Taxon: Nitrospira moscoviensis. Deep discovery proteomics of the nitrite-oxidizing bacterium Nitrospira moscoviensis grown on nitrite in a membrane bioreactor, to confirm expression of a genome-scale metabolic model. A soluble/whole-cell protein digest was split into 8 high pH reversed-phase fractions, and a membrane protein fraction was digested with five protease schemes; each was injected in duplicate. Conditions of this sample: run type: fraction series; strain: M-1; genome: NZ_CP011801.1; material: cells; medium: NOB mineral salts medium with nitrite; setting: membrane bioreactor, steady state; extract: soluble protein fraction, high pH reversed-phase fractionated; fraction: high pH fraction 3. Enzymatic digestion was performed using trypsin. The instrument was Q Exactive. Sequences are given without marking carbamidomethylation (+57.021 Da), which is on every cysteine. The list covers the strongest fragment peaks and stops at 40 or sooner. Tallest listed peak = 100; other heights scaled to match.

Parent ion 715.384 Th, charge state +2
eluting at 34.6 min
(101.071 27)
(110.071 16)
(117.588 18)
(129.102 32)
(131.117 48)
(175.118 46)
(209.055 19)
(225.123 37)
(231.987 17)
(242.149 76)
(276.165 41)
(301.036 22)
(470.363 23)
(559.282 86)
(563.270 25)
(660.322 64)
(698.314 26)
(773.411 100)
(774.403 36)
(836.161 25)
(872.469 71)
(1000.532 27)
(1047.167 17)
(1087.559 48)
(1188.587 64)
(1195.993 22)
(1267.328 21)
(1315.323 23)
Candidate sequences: {"LQTSQVITPGETR": "99%"}
Modifications: none; Cleavages seen: 9 of 12; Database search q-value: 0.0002; From protein: Uncharacterized protein (NITMOv2_0585, A0A0K2G7S2); Location: 134-146; Stretches of unproven order: L1-Q2, P9-E11
Annotation:
101.071 → imm. Q
175.118 → y1
225.123 → b2-NH3
242.149 → b2
276.165 → y2
559.282 → y5
660.322 → y6
773.411 → y7
872.469 → y8
1000.532 → y9
1087.559 → y10